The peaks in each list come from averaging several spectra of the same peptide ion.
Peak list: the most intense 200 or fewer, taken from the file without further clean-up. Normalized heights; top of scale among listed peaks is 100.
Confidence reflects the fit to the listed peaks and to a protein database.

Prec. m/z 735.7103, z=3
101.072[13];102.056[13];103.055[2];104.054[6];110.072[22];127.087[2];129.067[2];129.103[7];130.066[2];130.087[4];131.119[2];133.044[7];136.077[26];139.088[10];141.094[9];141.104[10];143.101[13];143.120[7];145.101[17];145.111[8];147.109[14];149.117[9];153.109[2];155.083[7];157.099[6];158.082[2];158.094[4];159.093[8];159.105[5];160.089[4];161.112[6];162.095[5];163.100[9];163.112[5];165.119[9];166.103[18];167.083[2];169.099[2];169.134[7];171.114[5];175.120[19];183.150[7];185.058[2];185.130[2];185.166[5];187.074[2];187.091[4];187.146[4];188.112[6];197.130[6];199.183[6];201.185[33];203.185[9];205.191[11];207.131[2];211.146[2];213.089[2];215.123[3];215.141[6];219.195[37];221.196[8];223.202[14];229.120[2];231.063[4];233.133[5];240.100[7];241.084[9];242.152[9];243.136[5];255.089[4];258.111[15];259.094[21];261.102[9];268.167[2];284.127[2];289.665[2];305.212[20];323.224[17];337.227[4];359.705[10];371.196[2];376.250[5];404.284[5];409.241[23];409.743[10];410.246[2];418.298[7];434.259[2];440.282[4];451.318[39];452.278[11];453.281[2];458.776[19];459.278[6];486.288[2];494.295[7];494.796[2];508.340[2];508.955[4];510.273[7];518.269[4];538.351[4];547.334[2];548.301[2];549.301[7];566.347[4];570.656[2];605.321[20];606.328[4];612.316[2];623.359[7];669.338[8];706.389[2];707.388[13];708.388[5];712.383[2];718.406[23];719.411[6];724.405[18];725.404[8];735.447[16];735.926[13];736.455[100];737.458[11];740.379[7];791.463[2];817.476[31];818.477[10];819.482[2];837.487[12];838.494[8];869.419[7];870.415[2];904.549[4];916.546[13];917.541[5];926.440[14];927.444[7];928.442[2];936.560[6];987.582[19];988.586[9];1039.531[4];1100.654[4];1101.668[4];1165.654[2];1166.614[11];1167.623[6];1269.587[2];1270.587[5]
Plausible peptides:
1. (+304.21)-FC(+57.02)GAEGLN(+0.98)N(+0.98)VITLSTFR	99%
Bonds covered: 13 of 16
Peak annotations:
175.120  y1
510.273  y4
623.359  y5
724.405  y6
837.487  y7
936.560  y8
1166.614  y10
452.278  b1
612.316  b2
669.338  b3
740.379  b4
869.419  b5
926.440  b6
1039.531  b7
1269.587  b9
158.094  y1-NH3
706.389  y6-H2O
707.388  y6-NH3
712.383  a4
102.056  Imm-E
133.044  Imm-C(cam)
305.212  intact tag
453.281  b1+i
708.388  y6-NH3+i
725.404  y6+i
838.494  y7+i
870.415  b5+i
927.444  b6+i
928.442  b6+2i
1167.623  y10+i

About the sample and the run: Taxon: Escherichia coli. Fragmentation: HCD.